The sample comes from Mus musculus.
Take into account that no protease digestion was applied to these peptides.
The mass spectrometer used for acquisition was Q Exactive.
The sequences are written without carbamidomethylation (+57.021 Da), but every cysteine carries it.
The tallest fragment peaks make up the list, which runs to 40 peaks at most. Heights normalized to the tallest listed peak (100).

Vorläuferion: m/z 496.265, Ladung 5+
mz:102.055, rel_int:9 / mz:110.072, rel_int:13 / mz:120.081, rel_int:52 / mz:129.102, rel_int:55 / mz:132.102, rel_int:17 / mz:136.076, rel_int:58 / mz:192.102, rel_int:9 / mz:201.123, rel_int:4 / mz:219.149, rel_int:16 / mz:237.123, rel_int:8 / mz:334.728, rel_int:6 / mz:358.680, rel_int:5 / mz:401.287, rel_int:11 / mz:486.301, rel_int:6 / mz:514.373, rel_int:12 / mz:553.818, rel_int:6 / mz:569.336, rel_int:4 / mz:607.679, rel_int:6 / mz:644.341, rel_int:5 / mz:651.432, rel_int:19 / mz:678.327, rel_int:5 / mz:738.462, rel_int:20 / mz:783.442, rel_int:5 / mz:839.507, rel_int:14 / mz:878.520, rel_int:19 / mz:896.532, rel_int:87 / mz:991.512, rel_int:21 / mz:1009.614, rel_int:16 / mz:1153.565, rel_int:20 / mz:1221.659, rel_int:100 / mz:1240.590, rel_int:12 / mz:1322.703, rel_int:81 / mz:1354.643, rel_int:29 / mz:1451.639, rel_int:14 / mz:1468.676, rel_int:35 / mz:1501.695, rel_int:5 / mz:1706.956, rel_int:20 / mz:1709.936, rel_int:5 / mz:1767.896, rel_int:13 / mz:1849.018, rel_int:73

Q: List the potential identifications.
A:
- FVKAGSRYEDSNNLGTSHLLRL: firm, 99%

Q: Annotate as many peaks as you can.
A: 102.055 is immonium E; 110.072 is immonium H; 120.081 is immonium F; 132.102 is y1; 136.076 is immonium Y; 219.149 is a2; 401.287 is y3; 514.373 is y4; 553.818 is y10-NH3^2; 651.432 is y5; 738.462 is y6; 839.507 is y7; 878.520 is y8-H2O; 896.532 is y8; 1009.614 is y9; 1153.565 is b10; 1240.590 is b11; 1354.643 is b12; 1451.639 is b13-NH3; 1468.676 is b13